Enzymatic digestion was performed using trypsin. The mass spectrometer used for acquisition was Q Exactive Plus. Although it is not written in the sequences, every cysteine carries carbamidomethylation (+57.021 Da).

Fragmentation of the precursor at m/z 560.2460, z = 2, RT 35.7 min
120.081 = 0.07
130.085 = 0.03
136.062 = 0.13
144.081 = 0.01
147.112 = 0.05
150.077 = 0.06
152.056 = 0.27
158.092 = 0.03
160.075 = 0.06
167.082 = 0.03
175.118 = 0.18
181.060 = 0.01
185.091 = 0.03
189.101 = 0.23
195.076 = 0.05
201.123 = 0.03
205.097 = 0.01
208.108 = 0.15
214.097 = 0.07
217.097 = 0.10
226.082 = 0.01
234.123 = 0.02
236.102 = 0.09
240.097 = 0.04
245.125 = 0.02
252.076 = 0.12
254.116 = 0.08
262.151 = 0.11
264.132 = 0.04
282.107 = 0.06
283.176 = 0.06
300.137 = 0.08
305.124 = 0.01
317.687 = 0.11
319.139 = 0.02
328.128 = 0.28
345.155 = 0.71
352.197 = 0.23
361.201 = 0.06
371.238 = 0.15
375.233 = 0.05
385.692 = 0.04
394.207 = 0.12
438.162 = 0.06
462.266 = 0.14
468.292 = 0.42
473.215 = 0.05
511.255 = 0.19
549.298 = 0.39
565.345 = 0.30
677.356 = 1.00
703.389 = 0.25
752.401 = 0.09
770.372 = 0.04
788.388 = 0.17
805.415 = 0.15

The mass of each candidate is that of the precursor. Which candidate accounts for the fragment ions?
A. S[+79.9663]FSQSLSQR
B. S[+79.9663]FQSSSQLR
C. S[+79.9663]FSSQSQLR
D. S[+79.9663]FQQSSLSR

It is D, S[+79.9663]FQQSSLSR.

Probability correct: 0.99
Fragment assignments: 175.118 = y1, 262.151 = y2, 375.233 = y3, 462.266 = y4, 549.298 = y5, 677.356 = y6, 805.415 = y7, 158.092 = y1-NH3, 245.125 = y2-NH3, 788.388 = y7-NH3, 394.207 = y7-H2O++, 217.097 = b2-H3PO4, 345.155 = b3-H3PO4, 473.215 = b4-H3PO4, 511.255 = precursor-H3PO4++, 201.123 = internal SL, 120.081 = immonium F